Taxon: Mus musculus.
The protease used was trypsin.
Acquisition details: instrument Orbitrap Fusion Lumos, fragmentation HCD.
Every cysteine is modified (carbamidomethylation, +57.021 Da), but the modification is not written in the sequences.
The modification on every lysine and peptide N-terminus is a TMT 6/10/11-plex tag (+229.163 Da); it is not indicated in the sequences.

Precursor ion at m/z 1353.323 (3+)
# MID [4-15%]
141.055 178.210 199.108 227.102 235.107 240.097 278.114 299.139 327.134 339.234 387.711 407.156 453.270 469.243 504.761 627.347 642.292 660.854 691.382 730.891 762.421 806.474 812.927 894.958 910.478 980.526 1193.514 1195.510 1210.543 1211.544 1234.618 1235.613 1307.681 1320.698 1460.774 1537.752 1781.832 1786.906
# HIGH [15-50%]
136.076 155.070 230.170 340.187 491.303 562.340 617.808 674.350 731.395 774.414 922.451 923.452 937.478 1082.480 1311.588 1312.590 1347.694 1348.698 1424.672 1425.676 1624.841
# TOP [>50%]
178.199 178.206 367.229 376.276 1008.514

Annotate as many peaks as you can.
imm. Y: 136.076
int. PE-CO: 199.108
int. PE: 227.102
intact tag: 230.170
int. YA: 235.107
int. YN: 278.114
int. YY-CO: 299.139
int. YY: 327.134
a1: 339.234
int. PEL: 340.187
b1: 367.229
y1: 376.276
b4++: 387.711
int. YNE: 407.156
int. PELL: 453.270
b5++: 469.243
y2: 491.303
b6++: 504.761
y3: 562.340
b8++: 617.808
b3: 627.347
int. PYFYA: 642.292
b9++: 674.350
y4: 691.382
b10++: 730.891
y5: 762.421
b4: 774.414
y6: 922.451
y6 M+1: 923.452
b5: 937.478
a6: 980.526
b6: 1008.514
y7: 1082.480
y8-NH3: 1193.514
y8: 1210.543
y8 M+1: 1211.544
b8: 1234.618
b8 M+1: 1235.613
y9: 1311.588
y9 M+1: 1312.590
b9: 1347.694
b9 M+1: 1348.698
y10: 1424.672
y10 M+1: 1425.676
b10: 1460.774
y11: 1537.752
b12: 1786.906

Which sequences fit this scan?
- HPYFYAPELLYYAEQYNEILTQCCAEADK: very strong

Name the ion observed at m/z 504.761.
For m/z 504.761, the assignment is b6++: the first 6 residues (HPYFYA), charge 2+.

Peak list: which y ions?
y1, y2, y3, y4, y5, y6, y7, y8, y9, y10 and y11.

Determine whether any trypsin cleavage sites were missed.
Missed cleavages: none.